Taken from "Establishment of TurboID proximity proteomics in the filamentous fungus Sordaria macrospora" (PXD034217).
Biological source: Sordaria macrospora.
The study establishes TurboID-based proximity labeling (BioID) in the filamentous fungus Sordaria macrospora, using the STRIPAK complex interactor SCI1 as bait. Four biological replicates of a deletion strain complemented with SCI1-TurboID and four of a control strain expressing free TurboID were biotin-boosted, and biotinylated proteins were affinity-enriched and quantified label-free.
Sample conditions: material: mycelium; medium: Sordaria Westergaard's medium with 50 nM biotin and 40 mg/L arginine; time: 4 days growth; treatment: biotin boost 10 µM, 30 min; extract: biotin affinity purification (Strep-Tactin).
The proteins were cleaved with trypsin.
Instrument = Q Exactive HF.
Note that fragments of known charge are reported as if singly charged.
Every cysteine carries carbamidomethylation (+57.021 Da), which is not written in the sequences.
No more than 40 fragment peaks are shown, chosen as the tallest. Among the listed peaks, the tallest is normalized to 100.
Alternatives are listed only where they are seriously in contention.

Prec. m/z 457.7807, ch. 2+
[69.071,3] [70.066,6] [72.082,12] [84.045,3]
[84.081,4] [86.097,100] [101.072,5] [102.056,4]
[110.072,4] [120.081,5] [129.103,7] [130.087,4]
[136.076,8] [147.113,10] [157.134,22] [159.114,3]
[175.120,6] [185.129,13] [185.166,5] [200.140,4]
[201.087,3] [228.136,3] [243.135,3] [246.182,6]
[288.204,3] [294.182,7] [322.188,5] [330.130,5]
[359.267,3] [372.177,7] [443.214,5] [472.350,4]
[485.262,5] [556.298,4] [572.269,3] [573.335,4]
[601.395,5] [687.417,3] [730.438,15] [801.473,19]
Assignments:
147.11  y1
246.18  y2
359.27  y3
472.35  y4
601.40  y5
730.44  y6
801.47  y7
185.13  b2
443.21  b4
556.30  b5
129.10  y1-H2O
130.09  y1-NH3
157.13  a2
201.09  int(AE)
243.14  int(EL)
330.13  int(AEE)
372.18  int(EEL)
485.26  int(EELL)
72.08  imm. V
84.05  imm. E-H2O
84.08  imm. K-NH3
86.10  imm. L/I
102.06  imm. E
Plausible peptides:
1) IAEELLVK (99%)
Calculated monoisotopic mass: 913.5484 Da | Bond coverage: 7 of 7 | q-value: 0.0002 | From protein: Cytochrome P450 (SMACR_07502, A0A8S8ZDS4) | Location: 99-106 | Organism: Sordaria macrospora | Measured neutral mass: 913.547 Da